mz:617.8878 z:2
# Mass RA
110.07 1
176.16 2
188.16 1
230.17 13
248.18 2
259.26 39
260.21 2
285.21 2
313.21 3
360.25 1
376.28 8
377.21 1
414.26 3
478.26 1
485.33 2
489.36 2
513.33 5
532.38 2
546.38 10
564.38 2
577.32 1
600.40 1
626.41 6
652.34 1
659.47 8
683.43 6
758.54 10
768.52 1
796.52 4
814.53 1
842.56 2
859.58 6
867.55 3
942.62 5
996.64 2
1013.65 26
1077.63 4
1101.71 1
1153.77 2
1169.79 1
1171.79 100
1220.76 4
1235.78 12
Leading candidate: (tmt)-TALWTGK(tmt)
Match confidence: tentative
Ion assignments:
* 230.17 = intact tag
* 376.28 = y1
Likely also present: (tmt)-M(ox)TVLGIK(tmt)/2 at m/z 618.39, with b2 478.26, y2 489.36, y3 546.38, b3 577.32, y4 659.47, y5 758.54, y6 859.58

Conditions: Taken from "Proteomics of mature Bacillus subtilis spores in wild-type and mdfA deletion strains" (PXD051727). In terms of species, the sample is from Bacillus subtilis PY79. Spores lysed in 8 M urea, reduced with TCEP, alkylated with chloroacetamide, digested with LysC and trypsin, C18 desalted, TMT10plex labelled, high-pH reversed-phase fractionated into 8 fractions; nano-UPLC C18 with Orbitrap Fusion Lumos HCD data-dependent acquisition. Sample conditions: strain: PY79; material: mature spores; extract: high pH reversed-phase peptide fraction; fraction: 7. Proteins were cut into peptides with trypsin.